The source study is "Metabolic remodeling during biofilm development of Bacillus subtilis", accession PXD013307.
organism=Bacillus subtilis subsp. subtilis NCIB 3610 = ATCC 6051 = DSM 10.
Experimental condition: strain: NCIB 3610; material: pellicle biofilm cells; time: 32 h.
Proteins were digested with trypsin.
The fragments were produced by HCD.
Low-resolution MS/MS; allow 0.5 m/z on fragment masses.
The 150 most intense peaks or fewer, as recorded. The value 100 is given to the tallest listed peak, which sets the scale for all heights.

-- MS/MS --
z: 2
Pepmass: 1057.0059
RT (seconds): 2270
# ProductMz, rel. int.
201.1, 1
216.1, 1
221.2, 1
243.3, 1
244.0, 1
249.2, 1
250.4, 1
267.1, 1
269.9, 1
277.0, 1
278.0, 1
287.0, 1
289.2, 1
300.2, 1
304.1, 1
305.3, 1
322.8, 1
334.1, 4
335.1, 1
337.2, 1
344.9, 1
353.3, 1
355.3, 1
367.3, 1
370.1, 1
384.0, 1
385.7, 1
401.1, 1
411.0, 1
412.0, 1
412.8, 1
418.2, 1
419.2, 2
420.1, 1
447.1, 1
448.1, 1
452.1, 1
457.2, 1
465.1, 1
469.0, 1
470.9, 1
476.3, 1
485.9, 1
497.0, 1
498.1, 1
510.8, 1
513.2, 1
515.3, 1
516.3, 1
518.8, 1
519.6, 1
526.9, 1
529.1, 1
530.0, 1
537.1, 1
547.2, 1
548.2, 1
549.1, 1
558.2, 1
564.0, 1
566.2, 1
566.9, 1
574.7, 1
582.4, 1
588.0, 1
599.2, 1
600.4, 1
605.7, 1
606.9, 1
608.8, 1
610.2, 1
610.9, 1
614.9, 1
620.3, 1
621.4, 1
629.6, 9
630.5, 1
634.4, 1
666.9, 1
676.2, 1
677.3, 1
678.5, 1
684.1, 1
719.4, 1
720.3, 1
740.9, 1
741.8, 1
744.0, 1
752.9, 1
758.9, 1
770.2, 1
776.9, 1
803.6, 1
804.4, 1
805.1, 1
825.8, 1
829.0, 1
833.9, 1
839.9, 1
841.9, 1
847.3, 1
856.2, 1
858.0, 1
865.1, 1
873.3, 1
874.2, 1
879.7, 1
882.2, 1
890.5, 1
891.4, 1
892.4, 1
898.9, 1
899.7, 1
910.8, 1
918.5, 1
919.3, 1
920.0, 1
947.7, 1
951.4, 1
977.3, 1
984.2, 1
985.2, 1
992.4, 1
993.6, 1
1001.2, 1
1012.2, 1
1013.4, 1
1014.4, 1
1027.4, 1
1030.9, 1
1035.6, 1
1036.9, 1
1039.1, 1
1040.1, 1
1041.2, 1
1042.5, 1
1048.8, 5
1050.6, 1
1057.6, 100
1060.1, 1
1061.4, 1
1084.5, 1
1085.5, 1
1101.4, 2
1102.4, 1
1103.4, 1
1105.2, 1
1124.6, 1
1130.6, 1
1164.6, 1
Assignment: IYGIYMDRPLSQEENER - 0.99
PTMs: none; Elemental formula: C91H141N25O31S; Mass error: +1.3 ppm; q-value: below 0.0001; Protein: 4'-phosphopantetheinyl transferase Sfp (sfp, P39135); Location: 3-19; Species: Bacillus subtilis; Residues the ladder does not order: I1-Y2, Y5-D7, P9-L10, E16-R17
Assigned peaks:
249.2,a_2
277.0,b_2
304.1,y_2
334.1,b_3
401.1,y_3-NH3
418.2,y_3
419.2,a_4
447.1,b_4
448.1,b_4 iso1
547.2,y_4
548.2,y_4 iso1
629.6,y_10++
676.2,y_5
677.3,y_5 iso1
804.4,y_6
891.4,y_7
892.4,y_7 iso1
1048.8,parent-NH3++
1084.5,y_9-NH3
1085.5,y_9-NH3 iso1
1101.4,y_9